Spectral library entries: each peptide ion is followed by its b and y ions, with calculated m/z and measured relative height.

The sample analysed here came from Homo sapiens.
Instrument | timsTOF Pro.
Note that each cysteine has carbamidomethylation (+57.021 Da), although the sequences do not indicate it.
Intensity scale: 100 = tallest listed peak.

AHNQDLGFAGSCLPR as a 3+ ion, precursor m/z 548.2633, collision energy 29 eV
209.10 100 b2
272.17 88 y2
442.21 56 b8²⁺
566.23 63 b5
632.32 32 y5
679.32 28 b6
689.34 56 y6
734.84 67 b14²⁺
736.34 76 b7
760.38 44 y7
883.41 44 b8
964.47 63 y9

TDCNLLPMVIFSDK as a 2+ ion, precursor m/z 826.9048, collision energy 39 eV
217.08 64 b2
377.11 48 b3
491.16 31 b4
496.24 31 y4
604.24 47 b5
609.32 54 y5
708.39 26 y6
717.32 59 b6
814.38 59 b7
839.43 33 y7
936.49 100 y8
1049.57 37 y9
1162.65 45 y10

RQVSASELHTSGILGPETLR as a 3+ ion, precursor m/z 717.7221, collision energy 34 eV
436.24 75 b8²⁺
504.76 74 b9²⁺
542.30 61 b5
598.80 62 b11²⁺
615.35 65 y5
627.32 75 b12²⁺
672.37 73 y6
740.40 39 b14²⁺
758.38 58 b7
768.91 40 b15²⁺
785.45 100 y7
840.95 55 y16²⁺
871.46 29 b8
1042.59 30 y10

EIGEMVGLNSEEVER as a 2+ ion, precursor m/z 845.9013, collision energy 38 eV
403.23 68 y3
532.27 39 y4
560.24 65 b5
659.31 51 b6
661.32 5 y5
716.33 66 b7
748.35 45 y6
829.41 36 b8
862.39 83 y7
975.47 30 y8
1032.50 100 y9
1131.56 42 y10
1159.53 34 b11
1262.60 37 y11
1448.67 74 y13

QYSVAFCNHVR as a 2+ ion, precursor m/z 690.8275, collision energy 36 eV
379.16 36 b3
525.29 39 y4
685.32 100 y5
832.39 32 y6
903.43 44 y7
1002.49 43 y8
1089.53 43 y9